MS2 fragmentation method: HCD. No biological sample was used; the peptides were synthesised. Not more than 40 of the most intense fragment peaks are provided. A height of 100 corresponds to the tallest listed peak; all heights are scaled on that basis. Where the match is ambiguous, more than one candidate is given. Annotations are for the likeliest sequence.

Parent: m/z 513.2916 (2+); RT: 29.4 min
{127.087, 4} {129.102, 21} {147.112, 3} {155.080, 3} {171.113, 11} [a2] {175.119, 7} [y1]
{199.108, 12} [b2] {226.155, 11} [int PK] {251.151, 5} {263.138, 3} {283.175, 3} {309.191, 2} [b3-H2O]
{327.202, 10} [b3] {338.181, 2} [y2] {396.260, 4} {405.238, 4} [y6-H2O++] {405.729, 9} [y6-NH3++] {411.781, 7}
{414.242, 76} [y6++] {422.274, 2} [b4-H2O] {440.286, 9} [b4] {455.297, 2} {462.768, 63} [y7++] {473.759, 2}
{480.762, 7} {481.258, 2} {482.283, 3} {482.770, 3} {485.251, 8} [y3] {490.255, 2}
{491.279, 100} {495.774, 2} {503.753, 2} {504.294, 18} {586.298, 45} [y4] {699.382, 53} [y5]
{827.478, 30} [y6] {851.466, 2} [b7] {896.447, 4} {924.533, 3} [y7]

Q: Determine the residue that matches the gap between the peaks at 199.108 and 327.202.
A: A gap of 128.094 fits lysine (K), residue mass 128.095.

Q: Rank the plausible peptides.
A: TPKLTFYR
Probability: 99%

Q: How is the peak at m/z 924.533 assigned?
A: At m/z 924.533 the ion is y7, which denotes the last 7 residues (PKLTFYR), charge 1+.

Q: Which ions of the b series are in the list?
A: b2, b3, b4 and b7.

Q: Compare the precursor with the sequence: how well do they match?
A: The theoretical value, m/z 513.2926, yields a relative error of -1.9 ppm.